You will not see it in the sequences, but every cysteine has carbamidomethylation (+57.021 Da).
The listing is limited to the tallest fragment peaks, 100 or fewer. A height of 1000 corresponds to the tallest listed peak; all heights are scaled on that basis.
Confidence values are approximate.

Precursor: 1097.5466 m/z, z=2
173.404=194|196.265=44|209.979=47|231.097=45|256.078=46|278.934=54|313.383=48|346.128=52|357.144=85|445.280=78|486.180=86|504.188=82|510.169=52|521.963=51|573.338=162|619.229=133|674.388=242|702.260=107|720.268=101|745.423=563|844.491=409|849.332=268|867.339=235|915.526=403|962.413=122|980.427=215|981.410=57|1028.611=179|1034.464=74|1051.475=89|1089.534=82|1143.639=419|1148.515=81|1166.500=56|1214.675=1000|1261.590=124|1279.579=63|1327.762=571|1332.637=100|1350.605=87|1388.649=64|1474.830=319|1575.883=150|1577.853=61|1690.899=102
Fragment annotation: 445.280 y4, 573.338 y6 +GA, 674.388 y7 +T, 745.423 y8 +A, 844.491 y9 +V, 915.526 y10 +A, 1028.611 y11 +L, 1143.639 y12 +D, 1214.675 y13 +A, 1327.762 y14 +I, 1474.830 y15 +F, 1575.883 y16 +T, 1690.899 y17 +D, 504.188 b5, 619.229 b6 +D, 720.268 b7 +T, 867.339 b8 +F, 980.427 b9 +I, 1051.475 b10 +A, 1166.500 b11 +D, 1279.579 b12 +L, 1350.605 b13 +A, 357.144 b4-H2O, 486.180 b5-H2O, 702.260 b7-H2O, 849.332 b8-H2O, 962.413 b9-H2O, 231.097 internal ET, 346.128 internal TED
Top hit: SGETEDTFIADLAVATGAGQIK - near certain, 99%
PTMs: none
Precursor error: -0.7 ppm
Cleavages seen: 13 of 21
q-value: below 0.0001
Protein match: Enolase (eno, A0A0D8FVC8)
Position in protein: 370-391
Protein's organism: Ferrimicrobium acidiphilum
Precursor neutral mass: 2193.079 Da
Order not shown by the fragments: S1-E5, G17-A18, G19-K22

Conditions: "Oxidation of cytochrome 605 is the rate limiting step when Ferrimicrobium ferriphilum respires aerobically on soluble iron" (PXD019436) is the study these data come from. The sample analysed here came from Ferrimicrobium acidiphilum DSM 19497. Experimental condition: strain: DSM 19497; material: cells. Protein digestion was performed with trypsin. Fragment spectra were generated by HCD and measured on Orbitrap Fusion.